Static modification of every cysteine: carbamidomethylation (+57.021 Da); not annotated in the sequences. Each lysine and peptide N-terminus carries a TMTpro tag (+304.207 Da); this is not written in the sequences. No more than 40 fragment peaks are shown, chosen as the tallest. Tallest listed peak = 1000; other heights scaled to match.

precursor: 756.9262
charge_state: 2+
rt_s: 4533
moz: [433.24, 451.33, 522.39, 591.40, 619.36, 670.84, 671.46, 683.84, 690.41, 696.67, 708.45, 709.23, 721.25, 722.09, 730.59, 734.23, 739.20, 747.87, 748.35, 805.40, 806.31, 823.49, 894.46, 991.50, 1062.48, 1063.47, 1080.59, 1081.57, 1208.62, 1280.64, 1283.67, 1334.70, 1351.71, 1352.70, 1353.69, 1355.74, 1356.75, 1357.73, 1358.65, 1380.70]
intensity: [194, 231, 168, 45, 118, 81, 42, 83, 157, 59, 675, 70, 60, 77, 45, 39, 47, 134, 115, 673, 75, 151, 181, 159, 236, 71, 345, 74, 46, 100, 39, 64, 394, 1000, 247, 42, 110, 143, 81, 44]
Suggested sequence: QWADWAK (0.99)
Modifications: only the fixed ones
Chemical formula: C59[13C]14H107N13[15N]4O17
Precursor mass error: -0.2 ppm
Intensity explained: 54%
Bond coverage: 6 of 6
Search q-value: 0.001
Protein: Putative secreted protein (KY5_0310c, A0A291Q1F6)
Protein's organism: Streptomyces formicae
Precursor neutral mass: 1511.838 Da
Cleavage: one end was not made by the enzyme
Order taken from the database: none
Matched peaks: 433.24 is b1+; 451.33 is y1+; 522.39 is y2+; 591.40 is a2+; 619.36 is b2+; 690.41 is b3+; 708.45 is y3+; 747.87 is prec-H2O++; 805.40 is b4+; 806.31 is b4+ isotope; 823.49 is y4+; 894.46 is y5+; 991.50 is b5+; 1062.48 is b6+; 1080.59 is y6+; 1081.57 is y6+ isotope

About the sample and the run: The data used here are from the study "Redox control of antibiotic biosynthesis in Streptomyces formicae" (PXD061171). The sample comes from Streptomyces formicae. Proteins were cut into peptides with trypsin. Mass spectrometer: Orbitrap Eclipse. Fragmentation method: CID. Fragment tolerance: 0.5 m/z.